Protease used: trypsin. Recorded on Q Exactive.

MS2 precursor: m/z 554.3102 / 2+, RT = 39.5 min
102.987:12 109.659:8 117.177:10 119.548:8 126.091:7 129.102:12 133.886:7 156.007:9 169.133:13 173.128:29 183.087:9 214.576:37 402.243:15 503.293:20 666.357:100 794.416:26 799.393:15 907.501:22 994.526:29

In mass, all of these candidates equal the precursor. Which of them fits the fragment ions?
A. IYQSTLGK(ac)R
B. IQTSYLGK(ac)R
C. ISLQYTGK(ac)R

Option: C; peptide: ISLQYTGK(ac)R. Looking at matched b and y ions, we get 2 for A, 2 for B and 6 for C.

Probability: 0.99
Identified fragments: imm(K(ac)-NH3) 126.091 | a2 173.128 | y3 402.243 | y4 503.293 | y5 666.357 | y6 794.416 | y7 907.501 | y8 994.526